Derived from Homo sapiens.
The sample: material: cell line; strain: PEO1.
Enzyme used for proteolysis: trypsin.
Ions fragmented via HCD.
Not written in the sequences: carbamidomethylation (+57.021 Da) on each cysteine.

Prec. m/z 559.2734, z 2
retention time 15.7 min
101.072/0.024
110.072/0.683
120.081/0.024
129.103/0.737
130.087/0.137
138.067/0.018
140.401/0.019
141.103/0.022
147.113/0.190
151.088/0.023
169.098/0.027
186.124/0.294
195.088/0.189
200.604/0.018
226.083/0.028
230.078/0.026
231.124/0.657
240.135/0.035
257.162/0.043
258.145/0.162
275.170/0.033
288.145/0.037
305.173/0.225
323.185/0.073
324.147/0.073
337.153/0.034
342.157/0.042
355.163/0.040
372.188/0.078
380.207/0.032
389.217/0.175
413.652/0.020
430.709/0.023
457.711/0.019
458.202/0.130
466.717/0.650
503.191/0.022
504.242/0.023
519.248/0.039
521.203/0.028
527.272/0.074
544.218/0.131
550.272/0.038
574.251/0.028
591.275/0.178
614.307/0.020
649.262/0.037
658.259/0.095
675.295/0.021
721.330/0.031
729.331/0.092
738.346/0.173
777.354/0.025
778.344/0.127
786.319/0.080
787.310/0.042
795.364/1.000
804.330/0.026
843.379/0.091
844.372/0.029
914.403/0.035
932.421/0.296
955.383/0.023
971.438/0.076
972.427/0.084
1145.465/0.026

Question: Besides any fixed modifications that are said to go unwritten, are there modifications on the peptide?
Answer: No, nothing to report.

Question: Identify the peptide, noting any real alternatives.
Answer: GKHGFSDNQK
Reliability: 99%
Other possibilities: none close

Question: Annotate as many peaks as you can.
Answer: 101.072 is imm. Q, 110.072 is imm. H, 120.081 is imm. F, 129.103 is y1-H2O, 130.087 is y1-NH3, 147.113 is y1, 169.098 is b2-NH3, 186.124 is b2, 195.088 is int(HG), 230.078 is int(DN), 257.162 is y2-H2O, 258.145 is y2-NH3, 275.170 is y2, 305.173 is b3-H2O, 323.185 is b3, 342.157 is int(HGF), 372.188 is y3-NH3, 380.207 is b4, 389.217 is y3, 457.711 is y8-H2O^2+, 458.202 is y8-NH3^2+, 466.717 is y8^2+, 504.242 is y4, 527.272 is b5, 550.272 is parent-H2O^2+, 574.251 is y5-NH3, 591.275 is y5, 614.307 is b6, 729.331 is b7, 738.346 is y6, 777.354 is y7-H2O, 778.344 is y7-NH3, 795.364 is y7, 843.379 is b8, 914.403 is y8-H2O, 932.421 is y8, 971.438 is b9

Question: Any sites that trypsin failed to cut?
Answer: n = 1; after K2.

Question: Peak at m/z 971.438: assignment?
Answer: The peak at m/z 971.438 is assigned to b9, which represents the first 9 residues (GKHGFSDNQ), charge 1+.

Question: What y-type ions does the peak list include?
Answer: y1, y2, y3, y4, y5, y6, y7 and y8.